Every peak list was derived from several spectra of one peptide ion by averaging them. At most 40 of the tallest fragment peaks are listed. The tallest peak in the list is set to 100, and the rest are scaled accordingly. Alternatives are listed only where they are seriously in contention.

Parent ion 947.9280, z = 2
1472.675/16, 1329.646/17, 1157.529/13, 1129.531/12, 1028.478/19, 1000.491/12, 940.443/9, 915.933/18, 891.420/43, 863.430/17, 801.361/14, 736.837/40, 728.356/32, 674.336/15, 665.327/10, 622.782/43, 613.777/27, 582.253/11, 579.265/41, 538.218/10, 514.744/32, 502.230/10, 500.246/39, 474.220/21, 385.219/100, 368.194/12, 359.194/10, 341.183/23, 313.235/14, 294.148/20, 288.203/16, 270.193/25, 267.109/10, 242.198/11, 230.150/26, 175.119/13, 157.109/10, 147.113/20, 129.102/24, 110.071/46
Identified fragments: 147.113 -> y1 | 294.148 -> y2 | 538.218 -> y4 | 270.193 -> b2 | 385.219 -> b3 | 500.246 -> b4 | 728.356 -> b6 | 891.420 -> b7 | 1028.478 -> b8 | 514.744 -> b8^2+ | 1157.529 -> b9 | 579.265 -> b9^2+ | 622.782 -> b10^2+ | 1472.675 -> b12 | 736.837 -> b12^2+ | 801.361 -> b13^2+ | 129.102 -> y1-H2O | 230.150 -> y2-CH4SO | 359.194 -> y3-CH4SO | 474.220 -> y4-CH4SO | 674.336 -> y6-CH4SO | 940.443 -> y8-CH4SO | 368.194 -> b3-NH3 | 613.777 -> b10-H2O^2+ | 242.198 -> a2 | 863.430 -> a7 | 1000.491 -> a8 | 1129.531 -> a9 | 915.933 -> p-CH4SO^2+ | 267.109 -> int HE | 110.071 -> immonium H
Top candidate: RLN[+0.9840]DVEYHESIDEM[+15.9949]K, firm, 99%
Modifications: deamidation on N3 and oxidation on M14
Calculated monoisotopic mass: 1893.8415 Da
Protein: Bacterioferritin (bfr, P0ABD3)
Location: 39-53

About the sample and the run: Species of origin: Escherichia coli. The technique used to fragment the peptides was HCD.